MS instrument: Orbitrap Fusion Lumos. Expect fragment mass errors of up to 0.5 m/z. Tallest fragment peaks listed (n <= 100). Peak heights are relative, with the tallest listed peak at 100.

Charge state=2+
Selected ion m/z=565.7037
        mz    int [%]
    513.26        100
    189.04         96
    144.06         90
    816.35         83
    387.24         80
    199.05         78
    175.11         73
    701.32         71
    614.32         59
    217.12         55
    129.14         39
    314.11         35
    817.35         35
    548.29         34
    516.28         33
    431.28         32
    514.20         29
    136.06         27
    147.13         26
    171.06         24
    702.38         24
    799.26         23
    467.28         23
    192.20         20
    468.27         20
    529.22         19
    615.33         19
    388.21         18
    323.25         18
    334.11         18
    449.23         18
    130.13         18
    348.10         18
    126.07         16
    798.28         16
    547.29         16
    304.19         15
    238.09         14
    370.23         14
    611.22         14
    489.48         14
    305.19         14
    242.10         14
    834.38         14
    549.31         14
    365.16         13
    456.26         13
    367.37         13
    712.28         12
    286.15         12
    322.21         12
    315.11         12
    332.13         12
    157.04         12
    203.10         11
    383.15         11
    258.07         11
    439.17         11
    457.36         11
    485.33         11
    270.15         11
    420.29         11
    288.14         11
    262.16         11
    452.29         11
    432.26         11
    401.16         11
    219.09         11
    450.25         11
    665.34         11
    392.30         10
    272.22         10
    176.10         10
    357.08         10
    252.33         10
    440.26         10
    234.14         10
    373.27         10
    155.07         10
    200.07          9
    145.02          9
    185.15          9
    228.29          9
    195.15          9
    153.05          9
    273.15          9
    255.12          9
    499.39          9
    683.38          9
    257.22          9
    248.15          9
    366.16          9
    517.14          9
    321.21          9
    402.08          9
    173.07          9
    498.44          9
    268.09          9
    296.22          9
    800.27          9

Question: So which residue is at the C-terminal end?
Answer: That is arginine (R).

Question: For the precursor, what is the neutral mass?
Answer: M = (m/z − 1.00728) × 2 = 1129.393 Da.

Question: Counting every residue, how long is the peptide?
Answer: Number of residues: 10.

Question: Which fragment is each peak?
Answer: [(175.11, "y1"), (189.04, "a2"), (199.05, "b2-18"), (217.12, "b2"), (304.19, "a3"), (314.11, "b3-18"), (332.13, "b3"), (387.24, "y3"), (388.21, "y3 M+1"), (401.16, "b4-18"), (456.26, "y4-98"), (513.26, "y5-98"), (514.20, "y5-98 M+1"), (516.28, "parent-98^2"), (611.22, "y5"), (614.32, "y6-98"), (615.33, "y6-98 M+1"), (701.32, "y7-98"), (702.38, "y7-98 M+1"), (712.28, "y6"), (799.26, "y7"), (800.27, "y7 M+1"), (816.35, "y8-98"), (817.35, "y8-98 M+1")]

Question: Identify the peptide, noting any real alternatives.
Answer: DTDSTGS[Phospho]PDR - 99%

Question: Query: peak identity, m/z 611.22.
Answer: m/z 611.22 corresponds to y5, i.e. the last 5 residues (GSPDR), charge 1+.

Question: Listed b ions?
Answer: b2 and b3.

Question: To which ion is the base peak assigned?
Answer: The peak at m/z 513.26 is y5-98: the last 5 residues (GSPDR), charge 1+ after loss of phosphoric acid.

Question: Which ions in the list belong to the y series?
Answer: y1, y3, y5, y6 and y7.